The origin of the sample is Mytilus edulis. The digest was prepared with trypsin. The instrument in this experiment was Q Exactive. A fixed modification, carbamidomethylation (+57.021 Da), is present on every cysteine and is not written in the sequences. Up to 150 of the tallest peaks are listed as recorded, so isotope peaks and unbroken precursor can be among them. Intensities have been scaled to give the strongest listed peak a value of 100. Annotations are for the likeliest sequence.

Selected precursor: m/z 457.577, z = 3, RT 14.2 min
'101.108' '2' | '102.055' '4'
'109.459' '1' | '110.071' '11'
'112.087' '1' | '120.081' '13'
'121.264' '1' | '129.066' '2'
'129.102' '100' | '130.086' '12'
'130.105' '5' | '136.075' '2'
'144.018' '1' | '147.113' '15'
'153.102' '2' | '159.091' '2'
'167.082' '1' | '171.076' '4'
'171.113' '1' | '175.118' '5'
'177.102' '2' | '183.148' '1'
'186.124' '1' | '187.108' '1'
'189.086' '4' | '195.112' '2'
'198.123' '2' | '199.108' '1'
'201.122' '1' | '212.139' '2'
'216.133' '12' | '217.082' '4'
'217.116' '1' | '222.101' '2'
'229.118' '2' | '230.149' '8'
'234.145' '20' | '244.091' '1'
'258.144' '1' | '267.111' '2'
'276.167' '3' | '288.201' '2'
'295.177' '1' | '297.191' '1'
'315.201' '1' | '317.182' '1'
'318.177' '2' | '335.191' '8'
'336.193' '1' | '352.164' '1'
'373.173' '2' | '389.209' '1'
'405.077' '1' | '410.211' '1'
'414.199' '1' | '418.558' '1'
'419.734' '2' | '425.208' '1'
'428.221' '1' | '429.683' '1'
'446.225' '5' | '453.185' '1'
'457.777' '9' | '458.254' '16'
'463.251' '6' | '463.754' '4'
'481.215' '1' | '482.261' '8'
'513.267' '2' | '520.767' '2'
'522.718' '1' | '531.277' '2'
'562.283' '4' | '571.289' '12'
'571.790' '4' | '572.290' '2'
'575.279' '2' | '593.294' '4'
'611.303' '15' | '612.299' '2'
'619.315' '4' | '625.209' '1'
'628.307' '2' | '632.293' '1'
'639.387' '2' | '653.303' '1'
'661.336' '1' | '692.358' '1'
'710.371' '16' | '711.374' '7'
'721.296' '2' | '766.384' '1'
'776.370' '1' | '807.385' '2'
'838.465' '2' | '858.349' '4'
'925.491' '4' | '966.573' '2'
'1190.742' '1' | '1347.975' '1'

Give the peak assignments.
129.102 -> y1-H2O; 234.145 -> y2; 710.371 -> y6; 611.303 -> y5; 147.113 -> y1; 120.081 -> immonium F; 571.289 -> y10 2+; 130.086 -> y1-NH3; 216.133 -> y2-H2O; 230.149 -> b2; 482.261 -> y4; 335.191 -> y3; 711.374 -> y6 13C; 463.251 -> y8 2+; 446.225 -> b4; 130.105 -> y1-H2O 13C; 593.294 -> y5-H2O; 571.790 -> y10 2+ 13C; 171.076 -> internal-TS-H2O; 102.055 -> immonium E; 217.082 -> internal-TD; 925.491 -> y8; 189.086 -> internal-TS; 463.754 -> y8 2+ 13C; 562.283 -> y10-H2O 2+; 229.118 -> internal-VE; 520.767 -> y9 2+; 212.139 -> b2-H2O; 838.465 -> y7; 572.290 -> y10 2+ 13C2; 101.108 -> immonium K; 419.734 -> y7 2+; 692.358 -> y6-H2O; 315.201 -> internal-SKV; 317.182 -> y3-H2O; 297.191 -> internal-SKV-H2O; 217.116 -> y2-NH3; 201.122 -> internal-VE-CO; 336.193 -> y3 13C

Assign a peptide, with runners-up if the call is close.
1. TKTDSKVEFTSK 99%

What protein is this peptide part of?
VDAC2 (MEDL_32492, A0A8S3SPQ5), residues 71 to 82.